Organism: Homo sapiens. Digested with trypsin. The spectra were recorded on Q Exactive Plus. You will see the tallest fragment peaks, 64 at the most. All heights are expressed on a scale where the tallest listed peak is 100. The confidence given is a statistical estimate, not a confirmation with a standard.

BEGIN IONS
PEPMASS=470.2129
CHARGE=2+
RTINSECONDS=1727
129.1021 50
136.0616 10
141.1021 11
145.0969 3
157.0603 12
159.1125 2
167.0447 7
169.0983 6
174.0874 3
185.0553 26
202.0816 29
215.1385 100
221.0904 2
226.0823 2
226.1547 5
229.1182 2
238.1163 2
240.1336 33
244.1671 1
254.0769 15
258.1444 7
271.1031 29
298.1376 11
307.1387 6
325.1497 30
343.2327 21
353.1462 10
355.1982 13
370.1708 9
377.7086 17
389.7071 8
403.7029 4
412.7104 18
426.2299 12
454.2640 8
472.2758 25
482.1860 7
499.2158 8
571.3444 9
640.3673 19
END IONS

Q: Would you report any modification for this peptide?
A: Yes, it carries phosphorylation on S3.

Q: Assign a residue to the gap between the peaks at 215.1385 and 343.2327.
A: Gap 128.0942: lysine (K), residue mass 128.0950.

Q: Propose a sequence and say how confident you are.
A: SNS(ph)VEKPV
Conf.: confident, 99%

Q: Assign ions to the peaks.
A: a2 at 174.0874, b2-NH3 at 185.0553, b2 at 202.0816, y2 at 215.1385, internal KP at 226.1547, internal VE at 229.1182, internal EK-H2O at 240.1336, internal EK at 258.1444, b3-H3PO4 at 271.1031, y3 at 343.2327, internal EKP at 355.1982, b4-H3PO4 at 370.1708, y7-H3PO4²⁺ at 377.7086, y4-H2O at 454.2640, y4 at 472.2758, b5-H3PO4 at 499.2158, y5 at 571.3444, y6-H3PO4 at 640.3673

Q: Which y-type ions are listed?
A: y2, y3, y4 and y5.